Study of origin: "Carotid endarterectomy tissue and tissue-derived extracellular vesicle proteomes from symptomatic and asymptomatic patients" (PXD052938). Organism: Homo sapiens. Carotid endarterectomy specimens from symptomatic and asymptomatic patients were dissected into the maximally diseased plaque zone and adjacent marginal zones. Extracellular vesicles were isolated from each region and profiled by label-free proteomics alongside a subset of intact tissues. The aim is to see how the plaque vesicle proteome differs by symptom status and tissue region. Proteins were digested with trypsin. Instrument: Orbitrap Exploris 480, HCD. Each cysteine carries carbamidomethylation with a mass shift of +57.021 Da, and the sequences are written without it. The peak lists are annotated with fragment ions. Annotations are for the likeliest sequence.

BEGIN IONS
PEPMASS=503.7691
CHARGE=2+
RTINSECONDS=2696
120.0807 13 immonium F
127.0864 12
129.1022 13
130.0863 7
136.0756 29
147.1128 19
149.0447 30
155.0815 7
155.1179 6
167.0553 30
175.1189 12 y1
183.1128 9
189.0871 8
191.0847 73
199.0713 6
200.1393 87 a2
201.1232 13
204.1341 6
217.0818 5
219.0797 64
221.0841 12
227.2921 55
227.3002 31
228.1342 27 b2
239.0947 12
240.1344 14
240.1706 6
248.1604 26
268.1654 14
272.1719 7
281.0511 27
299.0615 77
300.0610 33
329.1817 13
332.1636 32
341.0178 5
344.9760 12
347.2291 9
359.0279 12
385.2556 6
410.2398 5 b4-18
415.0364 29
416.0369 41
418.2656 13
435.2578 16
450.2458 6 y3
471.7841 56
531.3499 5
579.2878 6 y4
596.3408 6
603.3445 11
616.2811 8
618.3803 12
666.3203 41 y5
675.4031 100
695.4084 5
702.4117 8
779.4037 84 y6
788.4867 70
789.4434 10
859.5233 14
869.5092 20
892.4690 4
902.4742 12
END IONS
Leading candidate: NILSEFQR
Conf.: 99%
PTMs: none
Precursor error: -0.7 ppm
Intensity explained: 19%
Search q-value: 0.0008
Protein match: Dystrophin (DMD, P11532)
Residues: 2211-2218
Protein's organism: Homo sapiens
Residues whose order the peaks leave open: N1-I2, F6-Q7